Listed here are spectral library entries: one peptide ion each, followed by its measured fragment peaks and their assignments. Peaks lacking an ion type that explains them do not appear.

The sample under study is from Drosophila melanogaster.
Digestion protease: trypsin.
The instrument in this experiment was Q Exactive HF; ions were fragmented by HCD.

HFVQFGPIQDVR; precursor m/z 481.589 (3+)
101.072   12 (imm. Q)
110.072   25 (imm. H)
120.081   100 (imm. F)
127.087   8 (GP-CO internal)
155.082   8 (GP internal)
175.119   20 (y1)
183.150   25 (PI-CO internal)
211.145   8 (PI internal)
256.636   10 (b4^2+)
274.188   96 (y2)
285.135   34 (b2)
364.210   14 (y6^2+)
366.193   20 (b3-H2O)
384.204   27 (b3)
389.216   14 (y3)
454.234   9 (PIQD internal)
512.263   89 (b4)
517.274   65 (y4)
630.359   34 (y5)
688.363   10 (a6)
716.354   45 (b6)
727.412   72 (y6)
784.434   26 (y7)
P(correct): 0.99

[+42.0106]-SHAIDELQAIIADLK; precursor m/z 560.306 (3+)
129.103   5 (y1-H2O)
157.134   5 (AI-CO internal)
185.128   6 (AI internal)
260.197   19 (y2)
267.109   10 (b2)
300.156   17 (AID internal)
338.146   37 (b3)
375.225   9 (y3)
404.691   6 (b7^2+)
427.260   7 (y8-H2O^2+)
446.263   17 (y4)
451.229   16 (b4)
566.257   38 (b5)
672.433   20 (y6)
695.300   100 (b6)
743.474   33 (y7)
808.387   16 (b7)
854.502   12 (y8-NH3)
871.527   7 (y8)
936.454   9 (b8)
1007.481   14 (b9)
P(correct): 0.99

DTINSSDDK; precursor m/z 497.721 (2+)
84.082   8 (imm. K-NH3)
86.097   100 (imm. L/I)
88.040   6 (a1)
129.103   12 (y1-H2O)
147.114   14 (y1)
175.072   6 (SS internal)
189.088   35 (a2)
217.083   25 (b2)
228.136   6 (IN internal)
262.141   25 (y2)
312.156   6 (b3-H2O)
381.172   7 (y7-NH3^2+)
464.200   12 (y4)
551.230   27 (y5)
648.252   14 (y6-NH3)
665.276   49 (y6)
778.361   21 (y7)
P(correct): 0.99

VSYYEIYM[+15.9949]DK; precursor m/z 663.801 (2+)
129.103   4 (y1-H2O)
136.076   100 (imm. Y)
159.114   19 (a2)
187.108   14 (b2)
223.108   13 (SY-CO internal)
251.105   6 (SY internal)
262.140   6 (y2)
293.114   11 (YE internal)
299.139   25 (YY-CO internal)
311.108   4 (YM[+15.9949] internal)
327.135   8 (YY internal)
332.161   20 (b3-H2O)
345.177   6 (y3-CH4SO)
350.170   5 (b3)
406.198   4 (YEI internal)
409.177   19 (y3)
456.176   6 (YYE internal)
508.241   14 (y4-CH4SO)
572.240   33 (y4)
621.325   14 (y5-CH4SO)
685.322   32 (y5)
750.368   23 (y6-CH4SO)
796.353   5 (y6-H2O)
814.363   47 (y6)
913.432   25 (y7-CH4SO)
977.430   48 (y7)
1076.491   12 (y8-CH4SO)
1140.495   15 (y8)
1227.520   23 (y9)
P(correct): 0.99